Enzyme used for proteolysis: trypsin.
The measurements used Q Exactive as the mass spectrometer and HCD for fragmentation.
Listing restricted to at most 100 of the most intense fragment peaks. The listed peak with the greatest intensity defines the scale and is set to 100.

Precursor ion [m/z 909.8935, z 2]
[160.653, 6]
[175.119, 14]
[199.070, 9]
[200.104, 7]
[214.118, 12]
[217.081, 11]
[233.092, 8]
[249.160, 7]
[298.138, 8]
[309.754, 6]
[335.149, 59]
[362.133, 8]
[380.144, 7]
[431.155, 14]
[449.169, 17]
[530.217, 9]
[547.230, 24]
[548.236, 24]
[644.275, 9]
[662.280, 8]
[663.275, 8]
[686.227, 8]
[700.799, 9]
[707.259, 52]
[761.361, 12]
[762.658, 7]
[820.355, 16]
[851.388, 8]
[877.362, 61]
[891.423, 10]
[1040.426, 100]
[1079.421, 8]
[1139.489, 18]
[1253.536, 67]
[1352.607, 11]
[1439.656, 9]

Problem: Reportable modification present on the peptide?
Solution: Yes, specifically carbamidomethylation on C11 and carbamidomethylation on C14.

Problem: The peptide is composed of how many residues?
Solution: It contains 15 residues.

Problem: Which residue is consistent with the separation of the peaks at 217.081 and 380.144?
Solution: They sit 163.063 apart, and that matches tyrosine (Y) (residue mass 163.063).

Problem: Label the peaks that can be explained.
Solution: y1 at 175.119 | y2 at 335.149 | y4 at 547.230 | y5 at 707.259 | y7 at 877.362 | y8 at 1040.426 | y9 at 1139.489 | y10 at 1253.536 | y11 at 1352.607 | b2 at 217.081 | b3 at 380.144 | b2-H2O at 199.070 | b3-H2O at 362.133 | b4-H2O at 449.169 | b5-H2O at 548.236 | b6-H2O at 662.280 | int. VN at 214.118

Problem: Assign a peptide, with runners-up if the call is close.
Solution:
* ESYSVNVYGIC[Carbamidomethyl]PDC[Carbamidomethyl]R	firm

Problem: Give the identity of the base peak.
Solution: At m/z 1040.426: y8, corresponding to the last 8 residues (YGICPDCR), charge 1+.